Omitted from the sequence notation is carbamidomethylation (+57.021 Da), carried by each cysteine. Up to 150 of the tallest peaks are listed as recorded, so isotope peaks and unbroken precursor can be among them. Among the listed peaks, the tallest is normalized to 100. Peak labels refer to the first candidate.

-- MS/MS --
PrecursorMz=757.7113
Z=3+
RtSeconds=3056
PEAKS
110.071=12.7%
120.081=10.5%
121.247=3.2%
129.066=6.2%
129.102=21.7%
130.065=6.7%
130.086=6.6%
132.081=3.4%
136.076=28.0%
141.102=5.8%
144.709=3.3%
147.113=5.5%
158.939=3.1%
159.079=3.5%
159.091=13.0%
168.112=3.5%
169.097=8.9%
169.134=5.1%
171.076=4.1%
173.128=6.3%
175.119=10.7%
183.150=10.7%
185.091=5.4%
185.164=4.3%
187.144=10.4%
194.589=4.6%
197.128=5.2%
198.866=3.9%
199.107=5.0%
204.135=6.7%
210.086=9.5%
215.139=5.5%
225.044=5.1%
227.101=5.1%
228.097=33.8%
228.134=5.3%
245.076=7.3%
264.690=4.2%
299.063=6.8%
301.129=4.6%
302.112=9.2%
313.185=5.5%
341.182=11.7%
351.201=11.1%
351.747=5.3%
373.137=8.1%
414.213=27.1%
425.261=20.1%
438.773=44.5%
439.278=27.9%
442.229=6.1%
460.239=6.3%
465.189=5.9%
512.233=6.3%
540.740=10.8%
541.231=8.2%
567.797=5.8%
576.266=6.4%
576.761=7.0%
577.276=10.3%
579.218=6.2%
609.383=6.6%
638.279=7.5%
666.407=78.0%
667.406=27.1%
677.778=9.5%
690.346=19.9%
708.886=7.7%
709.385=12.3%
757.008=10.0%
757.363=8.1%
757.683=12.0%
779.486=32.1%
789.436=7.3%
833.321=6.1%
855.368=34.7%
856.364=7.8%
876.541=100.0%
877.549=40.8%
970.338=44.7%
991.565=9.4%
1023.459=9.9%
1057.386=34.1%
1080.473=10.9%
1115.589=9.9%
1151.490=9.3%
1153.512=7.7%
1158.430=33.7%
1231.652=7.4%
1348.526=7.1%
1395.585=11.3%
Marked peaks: y1 at 175.119 | y3 at 425.261 | y5 at 609.383 | y6 at 666.407 | y7 at 779.486 | y8 at 876.541 | y8++ at 438.773 | y9 at 991.565 | y14++ at 708.886 | b3 at 414.213 | b4 at 577.276 | b6 at 855.368 | b8 at 1023.459 | b8++ at 512.233 | b9 at 1080.473 | b9++ at 540.740 | b10++ at 576.266 | b12 at 1395.585 | y12-NH3 at 1231.652 | internal-AG at 129.066 | internal-PA-CO at 141.102 | internal-PA at 169.097 | internal-ED at 245.076 | internal-HY at 301.129 | internal-GAED at 373.137 | internal-HYYD at 579.218 | H immonium at 110.071 | Y immonium at 136.076 | y8++ M+1 at 439.278 | y6 M+1 at 667.406 | y14++ M+1 at 709.385 | b6 M+1 at 856.364 | y8 M+1 at 877.549
ID: YLHYYDPAGAEDPLGAIHLR
Certainty: 99%
Modifications: none | Chemical formula: C105H151N27O30 | Mass error: +0.0 ppm | Bonds covered: 13 of 19 | Organism: Homo sapiens | Precursor neutral mass: 2270.112 Da | Residues whose order the peaks leave open: Y1-H3, Y5-D6, P7-A8, A16-I17, H18-L19

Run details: Biological source: Homo sapiens. These are HCD spectra.